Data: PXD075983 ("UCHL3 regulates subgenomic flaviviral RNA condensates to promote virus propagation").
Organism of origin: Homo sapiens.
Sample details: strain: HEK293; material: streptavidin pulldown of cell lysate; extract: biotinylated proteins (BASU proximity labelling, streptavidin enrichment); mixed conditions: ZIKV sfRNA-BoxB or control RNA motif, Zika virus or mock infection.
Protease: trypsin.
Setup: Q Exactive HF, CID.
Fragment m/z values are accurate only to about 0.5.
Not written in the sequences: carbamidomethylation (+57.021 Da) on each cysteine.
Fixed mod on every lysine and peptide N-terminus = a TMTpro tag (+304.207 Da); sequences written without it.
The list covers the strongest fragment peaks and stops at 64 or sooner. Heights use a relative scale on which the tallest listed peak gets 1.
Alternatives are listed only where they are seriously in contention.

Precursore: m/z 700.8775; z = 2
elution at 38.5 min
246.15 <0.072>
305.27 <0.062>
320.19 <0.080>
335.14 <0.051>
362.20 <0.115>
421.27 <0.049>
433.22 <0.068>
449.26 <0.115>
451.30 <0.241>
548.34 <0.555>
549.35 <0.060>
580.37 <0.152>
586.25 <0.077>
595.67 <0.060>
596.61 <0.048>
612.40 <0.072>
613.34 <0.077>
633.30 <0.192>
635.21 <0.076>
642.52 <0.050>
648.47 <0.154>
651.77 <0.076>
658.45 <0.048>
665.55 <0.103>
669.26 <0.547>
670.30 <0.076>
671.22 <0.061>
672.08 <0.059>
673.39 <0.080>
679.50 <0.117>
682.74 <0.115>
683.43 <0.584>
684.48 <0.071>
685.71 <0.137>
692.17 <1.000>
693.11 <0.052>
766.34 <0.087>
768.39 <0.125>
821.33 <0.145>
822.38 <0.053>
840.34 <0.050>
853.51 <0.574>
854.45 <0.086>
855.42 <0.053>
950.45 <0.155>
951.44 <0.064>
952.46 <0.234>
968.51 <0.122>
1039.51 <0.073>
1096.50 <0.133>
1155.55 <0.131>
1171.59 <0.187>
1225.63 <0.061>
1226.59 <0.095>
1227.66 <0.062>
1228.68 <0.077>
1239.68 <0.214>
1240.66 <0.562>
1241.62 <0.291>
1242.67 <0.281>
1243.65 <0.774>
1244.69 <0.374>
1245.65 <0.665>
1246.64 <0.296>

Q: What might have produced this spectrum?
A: GADSGEEK
Confidence: 0.99
Not ruled out: none close

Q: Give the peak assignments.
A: 451.30 (y1); 580.37 (y2); 766.34 (y4); 853.51 (y5); 968.51 (y6); 1039.51 (y7); 362.20 (b1); 548.34 (b3); 635.21 (b4); 821.33 (b6); 950.45 (b7); 692.17 (precursor-H2O(2+)); 549.35 (b3 isotope); 822.38 (b6 isotope); 854.45 (y5 isotope)

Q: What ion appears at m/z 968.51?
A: That peak, m/z 968.51, is y6: the last 6 residues (DSGEEK), charge 1+.

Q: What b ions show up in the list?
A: b1, b3, b4, b6 and b7.